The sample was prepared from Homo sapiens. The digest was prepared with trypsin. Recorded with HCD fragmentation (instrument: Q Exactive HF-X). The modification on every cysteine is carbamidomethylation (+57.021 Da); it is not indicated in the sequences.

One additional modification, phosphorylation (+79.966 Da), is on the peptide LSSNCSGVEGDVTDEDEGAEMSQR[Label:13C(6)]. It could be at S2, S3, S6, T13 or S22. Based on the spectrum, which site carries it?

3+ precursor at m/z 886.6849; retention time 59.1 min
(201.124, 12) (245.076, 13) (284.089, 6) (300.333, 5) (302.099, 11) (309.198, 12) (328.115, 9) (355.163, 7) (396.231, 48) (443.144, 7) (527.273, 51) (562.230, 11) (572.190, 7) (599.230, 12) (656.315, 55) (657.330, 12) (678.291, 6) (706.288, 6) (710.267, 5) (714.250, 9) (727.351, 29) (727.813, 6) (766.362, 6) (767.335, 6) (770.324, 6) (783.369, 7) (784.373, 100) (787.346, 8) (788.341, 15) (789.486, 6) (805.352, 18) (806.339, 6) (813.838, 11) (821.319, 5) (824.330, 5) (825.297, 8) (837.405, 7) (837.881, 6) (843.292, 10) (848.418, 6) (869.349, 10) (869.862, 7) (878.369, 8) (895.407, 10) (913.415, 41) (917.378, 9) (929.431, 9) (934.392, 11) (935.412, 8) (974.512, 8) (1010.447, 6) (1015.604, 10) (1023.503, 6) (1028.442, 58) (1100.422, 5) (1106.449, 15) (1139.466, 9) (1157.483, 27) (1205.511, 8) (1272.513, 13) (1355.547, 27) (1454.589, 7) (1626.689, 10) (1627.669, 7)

Modification site T13, peptide LSSNCSGVEGDVT[Phospho]DEDEGAEMSQR[Label:13C(6)]. Checked against b8 at 805.352, b9 at 934.392 and b11 at 1106.449: T13 fits, no fit for S6. The observation of y5 at 656.315, y7 at 784.373 and y9 at 1028.442 is consistent with T13 and inconsistent with S22. It is T13, and not S3, that fits b8 at 805.352, b9 at 934.392 and b11 at 1106.449.

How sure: 0.99
Interpreted peaks:
| m/z | ion |
|---|---|
| 309.198 | y2 |
| 396.231 | y3 |
| 527.273 | y4 |
| 656.315 | y5 |
| 727.351 | y6 |
| 784.373 | y7 |
| 913.415 | y8 |
| 1028.442 | y9 |
| 1157.483 | y10 |
| 1272.513 | y11 |
| 201.124 | b2 |
| 562.230 | b5 |
| 706.288 | b7 |
| 805.352 | b8 |
| 934.392 | b9 |
| 1106.449 | b11 |
| 1205.511 | b12 |
| 766.362 | y7-H2O |
| 895.407 | y8-H2O |
| 1139.466 | y10-H2O |
| 1355.547 | y12-H3PO4 |
| 727.813 | y13-H3PO4^2+ |
| 813.838 | y15-H3PO4^2+ |
| 787.346 | b8-H2O |
| 678.291 | a7 |
| 245.076 | int DE |
| 284.089 | int EGD-H2O |
| 302.099 | int EGD |